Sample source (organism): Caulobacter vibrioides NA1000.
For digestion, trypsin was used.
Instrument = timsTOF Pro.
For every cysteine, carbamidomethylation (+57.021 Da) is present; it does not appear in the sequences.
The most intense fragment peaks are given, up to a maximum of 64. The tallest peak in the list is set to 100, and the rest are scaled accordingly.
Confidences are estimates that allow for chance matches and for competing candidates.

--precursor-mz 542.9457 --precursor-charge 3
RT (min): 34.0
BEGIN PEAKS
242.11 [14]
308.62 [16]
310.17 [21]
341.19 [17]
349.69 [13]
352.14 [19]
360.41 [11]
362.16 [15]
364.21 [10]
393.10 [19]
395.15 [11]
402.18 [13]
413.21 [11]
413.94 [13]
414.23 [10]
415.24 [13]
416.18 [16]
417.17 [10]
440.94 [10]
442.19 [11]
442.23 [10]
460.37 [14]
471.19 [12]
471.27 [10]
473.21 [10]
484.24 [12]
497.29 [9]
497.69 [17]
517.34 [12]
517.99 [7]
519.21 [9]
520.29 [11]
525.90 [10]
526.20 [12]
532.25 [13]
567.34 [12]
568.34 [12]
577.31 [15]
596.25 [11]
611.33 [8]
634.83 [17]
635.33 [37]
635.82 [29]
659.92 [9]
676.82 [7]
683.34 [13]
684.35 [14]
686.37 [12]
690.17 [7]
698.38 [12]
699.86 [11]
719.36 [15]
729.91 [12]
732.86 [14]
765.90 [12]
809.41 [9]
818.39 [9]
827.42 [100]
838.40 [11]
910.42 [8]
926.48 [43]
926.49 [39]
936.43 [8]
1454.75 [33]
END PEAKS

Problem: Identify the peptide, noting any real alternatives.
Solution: {"TASVDNIVEMHAAIR": 0.99}

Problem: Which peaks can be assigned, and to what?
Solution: y7 = 827.42; y8 = 926.49; y13 = 1454.75; y11++ = 634.83; internal SVDN = 416.18; y10++ = 577.31; y13-NH3++ = 719.36; b3-H2O = 242.11; y12++ = 684.35; y6++ = 349.69; b7-H2O = 683.34; y6 = 698.38; y5 = 567.34; y9++ = 520.29; internal VDNI = 442.23; y7-H2O = 809.41

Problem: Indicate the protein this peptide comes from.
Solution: Triosephosphate isomerase (tpiA, Q9A733), residues 181 to 195.

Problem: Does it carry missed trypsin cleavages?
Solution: None were missed.

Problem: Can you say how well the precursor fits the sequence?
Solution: That is an error of -2.6 ppm, since the calculated m/z is 542.9471.